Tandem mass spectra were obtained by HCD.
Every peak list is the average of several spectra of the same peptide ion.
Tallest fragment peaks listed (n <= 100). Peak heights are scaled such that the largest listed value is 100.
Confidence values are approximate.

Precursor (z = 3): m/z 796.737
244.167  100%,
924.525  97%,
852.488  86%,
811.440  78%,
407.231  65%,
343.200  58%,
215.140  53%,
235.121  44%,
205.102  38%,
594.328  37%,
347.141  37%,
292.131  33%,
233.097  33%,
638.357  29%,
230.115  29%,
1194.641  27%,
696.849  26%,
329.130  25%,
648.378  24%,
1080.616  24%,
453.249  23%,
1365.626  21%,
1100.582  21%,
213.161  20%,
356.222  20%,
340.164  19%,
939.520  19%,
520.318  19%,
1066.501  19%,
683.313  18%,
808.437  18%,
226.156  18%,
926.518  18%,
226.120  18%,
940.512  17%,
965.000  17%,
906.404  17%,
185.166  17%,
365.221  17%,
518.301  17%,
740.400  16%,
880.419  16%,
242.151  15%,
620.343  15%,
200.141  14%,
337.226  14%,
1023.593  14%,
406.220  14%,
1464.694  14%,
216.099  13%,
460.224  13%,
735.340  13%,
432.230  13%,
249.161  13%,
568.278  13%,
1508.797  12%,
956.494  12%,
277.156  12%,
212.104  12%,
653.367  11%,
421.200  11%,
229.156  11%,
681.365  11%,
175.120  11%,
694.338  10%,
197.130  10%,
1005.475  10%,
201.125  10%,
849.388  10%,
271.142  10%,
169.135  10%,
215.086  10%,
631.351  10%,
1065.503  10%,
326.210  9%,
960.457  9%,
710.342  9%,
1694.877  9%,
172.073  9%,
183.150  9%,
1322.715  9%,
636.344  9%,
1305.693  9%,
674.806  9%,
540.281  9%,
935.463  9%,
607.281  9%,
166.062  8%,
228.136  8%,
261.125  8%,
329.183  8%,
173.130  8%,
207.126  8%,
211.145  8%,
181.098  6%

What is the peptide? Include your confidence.
#1 MTNLPHWWQNGVIYQIYPK (prob. 0.99)

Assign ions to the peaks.
y2 = 244.167; y3 = 407.231; y4 = 520.318; y5 = 648.378; y6 = 811.440; y6++ = 406.220; y7 = 924.525; y8 = 1023.593; y9 = 1080.616; y11 = 1322.715; y12 = 1508.797; y13 = 1694.877; y15++ = 965.000; y16+++ = 681.365; b2 = 233.097; b3 = 347.141; b4 = 460.224; b6 = 694.338; b7 = 880.419; b8 = 1066.501; b11 = 1365.626; b11++ = 683.313; b12 = 1464.694; y2-H2O = 226.156; y5-NH3 = 631.351; y11-NH3 = 1305.693; y15-NH3++ = 956.494; b2-H2O = 215.086; b3-H2O = 329.130; b11-NH3++ = 674.806; a2 = 205.102; a4 = 432.230; int NG = 172.073; int LP-CO = 183.150; int VI-CO = 185.166; int NL-CO = 200.141; int PH-CO = 207.126; int LP = 211.145; int VI = 213.161; int TN = 216.099; int NL = 228.136; int PH = 235.121; int QI = 242.151; int IY-CO = 249.161; int YP = 261.125; int NGV = 271.142; int IY = 277.156; int YQ = 292.131; int TNL = 329.183; int PHW = 421.200; int IYQI = 518.301; int YQIY = 568.278; int PHWW = 607.281; int PHWWQ = 735.340; int PHWWQN = 849.388